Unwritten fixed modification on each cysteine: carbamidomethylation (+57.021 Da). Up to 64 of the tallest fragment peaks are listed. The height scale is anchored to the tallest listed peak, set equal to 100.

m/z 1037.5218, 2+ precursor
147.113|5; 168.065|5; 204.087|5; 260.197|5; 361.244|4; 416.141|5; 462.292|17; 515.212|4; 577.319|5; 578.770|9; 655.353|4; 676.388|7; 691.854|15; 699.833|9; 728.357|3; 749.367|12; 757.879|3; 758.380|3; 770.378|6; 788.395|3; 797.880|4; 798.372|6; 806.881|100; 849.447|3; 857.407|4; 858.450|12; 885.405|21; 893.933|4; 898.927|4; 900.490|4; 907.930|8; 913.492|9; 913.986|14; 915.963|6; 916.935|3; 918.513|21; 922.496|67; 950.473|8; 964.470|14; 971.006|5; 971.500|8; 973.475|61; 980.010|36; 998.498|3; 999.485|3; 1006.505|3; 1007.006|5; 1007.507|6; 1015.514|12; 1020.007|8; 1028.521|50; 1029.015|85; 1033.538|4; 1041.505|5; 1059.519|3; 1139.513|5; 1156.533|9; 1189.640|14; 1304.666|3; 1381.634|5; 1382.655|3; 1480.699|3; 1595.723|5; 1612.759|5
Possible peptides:
- DDANVVRDRDLEVDTTLK, 0.99
Mods: none
Formula: C85H144N26O34
Matched intensity: 76%
Bond coverage: 14 of 17
Protein match: Collagen alpha-1(I) chain (COL1A1, P02452)
Position in protein: 1219-1236
Taxon: Homo sapiens
Measured neutral mass: 2073.029 Da
Order taken from the database: A3-N4, V6-R7, L11-E12
Fragment ions:
147.113,y1
260.197,y2
361.244,y3
416.141,b4
462.292,y4
515.212,b5
577.319,y5
578.770,b10^2
676.388,y6
699.833,b12^2
749.367,b13^2
770.378,b7
797.880,b14-H2O^2
798.372,b14-NH3^2
806.881,b14^2
857.407,b15^2
885.405,b8
898.927,b16-H2O^2
907.930,b16^2
913.492,y16-H2O^2
913.986,y16-NH3^2
918.513,y8
922.496,y16^2
964.470,b17^2
971.006,y17-H2O^2
971.500,y17-NH3^2
980.010,y17^2
1028.521,parent-H2O^2
1029.015,parent-NH3^2
1033.538,y9
1041.505,b9
1139.513,b10-NH3
1156.533,b10
1189.640,y10
1304.666,y11
1381.634,b12-NH3
1480.699,b13-NH3
1595.723,b14-NH3
1612.759,b14

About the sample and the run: Sample origin: Homo sapiens. Experimental condition: strain: primary adipose-derived stem cells; medium: StemPro E8 serum- and albumin-free medium; time: 24 h preconditioning; method: nanoUPLC C18 reversed phase, Q Exactive Plus, positive mode, label-free. Fragmented using HCD.